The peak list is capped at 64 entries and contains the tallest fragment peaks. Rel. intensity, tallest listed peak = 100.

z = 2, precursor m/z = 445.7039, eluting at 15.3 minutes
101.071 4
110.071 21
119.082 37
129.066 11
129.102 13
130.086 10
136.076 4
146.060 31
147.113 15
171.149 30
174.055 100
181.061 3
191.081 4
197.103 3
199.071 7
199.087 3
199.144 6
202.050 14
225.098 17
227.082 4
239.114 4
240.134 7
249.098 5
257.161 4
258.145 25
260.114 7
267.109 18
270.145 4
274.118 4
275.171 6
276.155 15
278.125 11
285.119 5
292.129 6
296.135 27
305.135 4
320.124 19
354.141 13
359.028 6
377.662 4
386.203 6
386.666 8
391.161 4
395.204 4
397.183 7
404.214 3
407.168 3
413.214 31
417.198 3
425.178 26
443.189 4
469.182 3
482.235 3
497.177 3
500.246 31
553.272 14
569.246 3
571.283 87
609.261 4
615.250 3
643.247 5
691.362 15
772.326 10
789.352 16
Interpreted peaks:
147.11 y(1) +K
276.16 y(2) +E
417.20 y(6)^2
296.14 b(3) +GTH
397.18 b(4) +T
615.25 b(5) +W(+31.99)
129.10 y(1)-H2O
130.09 y(1)-NH3
258.15 y(2)-H2O
278.13 b(3)-H2O
110.07 H immonium
First choice: GTHTW(+31.99)EK
Confidence: fairly confident, 90%
Other candidates: nothing close
Mass error: +0.3 ppm
Share of listed intensity explained: 18%
Bond coverage: 5 of 6
Protein: Ubiquinone biosynthesis O-methyltransferase, mitochondrial (COQ3, Q9NZJ6)
Position in protein: 277-283
Protein's organism: Homo sapiens

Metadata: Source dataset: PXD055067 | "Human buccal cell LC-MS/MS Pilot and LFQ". Biological source: Homo sapiens. Sample conditions: material: buccal epithelial cells; clinical group: schizophrenia. Protease for the digest: trypsin. Note that the data were acquired on Q Exactive HF-X with HCD fragmentation.